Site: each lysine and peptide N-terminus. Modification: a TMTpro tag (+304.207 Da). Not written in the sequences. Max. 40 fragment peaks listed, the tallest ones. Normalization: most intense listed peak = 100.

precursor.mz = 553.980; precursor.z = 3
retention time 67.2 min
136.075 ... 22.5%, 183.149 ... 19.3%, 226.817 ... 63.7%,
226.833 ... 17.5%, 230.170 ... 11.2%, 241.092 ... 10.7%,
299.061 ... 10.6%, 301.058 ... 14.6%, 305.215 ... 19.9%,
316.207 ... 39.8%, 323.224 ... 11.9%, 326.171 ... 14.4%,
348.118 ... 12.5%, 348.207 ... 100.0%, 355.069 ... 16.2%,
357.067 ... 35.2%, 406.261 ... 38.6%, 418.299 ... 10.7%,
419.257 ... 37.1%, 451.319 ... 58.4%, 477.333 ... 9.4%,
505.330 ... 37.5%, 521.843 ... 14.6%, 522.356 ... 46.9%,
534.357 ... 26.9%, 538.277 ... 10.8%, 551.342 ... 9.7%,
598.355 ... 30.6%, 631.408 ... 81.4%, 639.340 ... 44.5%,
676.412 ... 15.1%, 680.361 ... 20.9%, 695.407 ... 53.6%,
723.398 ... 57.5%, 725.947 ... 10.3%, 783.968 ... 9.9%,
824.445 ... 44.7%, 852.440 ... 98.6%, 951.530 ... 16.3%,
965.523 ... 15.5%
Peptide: TVW[Dioxidation]EIPM[Oxidation]K
Estimated confidence: 90%
Other contenders: none
Modified residues: dioxidation on W3 and oxidation on M7
Elemental formula: C63[13C]14H124N12[15N]4O21S
Calculated monoisotopic mass: 1658.9199 Da
Taxon: Bdellovibrio bacteriovorus
Neutral mass: 1658.918 Da
Ion assignments:
* 305.215 = tag ion
* 316.207 = y3-CH4SO++
* 348.118 = W[Dioxidation]E internal
* 348.207 = y3++
* 406.261 = b1
* 451.319 = y1
* 477.333 = a2
* 505.330 = b2
* 534.357 = y2-CH4SO
* 598.355 = y2
* 631.408 = y3-CH4SO
* 695.407 = y3
* 723.398 = b3
* 824.445 = a4
* 852.440 = b4
* 965.523 = b5

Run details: Peptides were generated by digestion with trypsin. Recorded on Orbitrap Fusion Lumos.